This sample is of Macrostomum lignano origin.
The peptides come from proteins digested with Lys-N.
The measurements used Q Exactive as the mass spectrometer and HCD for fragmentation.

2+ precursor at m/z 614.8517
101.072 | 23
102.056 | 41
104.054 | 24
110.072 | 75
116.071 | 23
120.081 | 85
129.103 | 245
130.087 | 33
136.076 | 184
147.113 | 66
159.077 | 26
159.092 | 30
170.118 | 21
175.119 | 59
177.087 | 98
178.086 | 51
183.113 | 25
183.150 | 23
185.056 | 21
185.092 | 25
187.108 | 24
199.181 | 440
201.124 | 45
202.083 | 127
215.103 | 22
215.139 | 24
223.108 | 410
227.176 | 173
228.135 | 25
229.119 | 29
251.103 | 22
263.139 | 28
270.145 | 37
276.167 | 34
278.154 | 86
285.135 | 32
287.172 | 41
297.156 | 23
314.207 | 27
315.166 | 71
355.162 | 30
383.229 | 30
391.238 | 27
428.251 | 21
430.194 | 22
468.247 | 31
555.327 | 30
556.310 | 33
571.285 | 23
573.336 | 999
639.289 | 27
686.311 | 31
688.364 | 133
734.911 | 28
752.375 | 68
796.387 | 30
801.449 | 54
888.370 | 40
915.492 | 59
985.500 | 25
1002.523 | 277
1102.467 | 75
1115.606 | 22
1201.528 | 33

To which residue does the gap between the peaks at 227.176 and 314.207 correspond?
Difference 87.031, in line with serine (S) (residue mass 87.032).

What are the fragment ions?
{"y1": 175.119, "y2": 276.167, "y5": 573.336, "y5++": 287.172, "y6": 688.364, "y7": 801.449, "y8": 915.492, "y9": 1002.523, "y10": 1115.606, "b2": 227.176, "b3": 314.207, "b4": 428.251, "y5-H2O": 555.327, "y5-NH3": 556.310, "y9-NH3": 985.500, "a2": 199.181, "internal-LS-H2O": 183.113, "internal-PS": 185.092, "internal-LS": 201.124, "internal-SN": 202.083, "internal-IT": 215.139, "internal-NL": 228.135, "internal-LD": 229.119, "internal-LSN-H2O": 297.156, "internal-LSN": 315.166, "internal-SNLD": 430.194}

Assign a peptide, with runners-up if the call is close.
LLSNLDPSITR
Reliability: 99%

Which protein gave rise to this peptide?
RRM domain-containing protein (BOX15_Mlig016750g3, A0A267E087), residues 452 to 462; it is shared, with other genes numbering 1.

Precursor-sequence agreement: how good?
Error +5.3 ppm vs. calculated m/z 614.8484.

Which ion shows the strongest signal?
The peak at m/z 573.336 is the ion y5, which here means the last 5 residues (PSITR), charge 1+.

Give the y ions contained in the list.
y1, y2, y5, y6, y7, y8, y9 and y10.